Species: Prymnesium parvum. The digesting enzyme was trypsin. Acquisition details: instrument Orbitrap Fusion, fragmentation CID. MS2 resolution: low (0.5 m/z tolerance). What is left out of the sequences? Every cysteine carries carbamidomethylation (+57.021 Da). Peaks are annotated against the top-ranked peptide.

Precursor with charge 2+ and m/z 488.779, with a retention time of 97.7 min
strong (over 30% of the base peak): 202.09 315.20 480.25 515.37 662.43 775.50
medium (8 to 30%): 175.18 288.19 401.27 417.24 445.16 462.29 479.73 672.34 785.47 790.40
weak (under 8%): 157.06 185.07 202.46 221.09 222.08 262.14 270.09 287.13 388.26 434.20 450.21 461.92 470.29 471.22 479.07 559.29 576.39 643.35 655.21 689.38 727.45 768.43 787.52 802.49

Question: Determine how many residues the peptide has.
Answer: 8 residues.

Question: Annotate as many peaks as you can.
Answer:
ion	m/z
y1+	175.18
y2+	288.19
y3+	401.27
y4+	515.37
y5+	662.43
y6+	775.50
y6++	388.26
b2+	202.09
b3+	315.20
b4+	462.29
b5+	576.39
b6+	689.38
b7+	802.49
y1-H2O+	157.06
b2-NH3+	185.07
b5-NH3+	559.29
b6-NH3+	672.34
b7-NH3+	785.47
a3+	287.13
b4-NH3+ or y7++	445.16
precursor-H2O++	480.25

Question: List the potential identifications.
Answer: SNLFNLLR, 0.99

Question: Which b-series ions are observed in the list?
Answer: b2, b3, b4, b5, b6 and b7.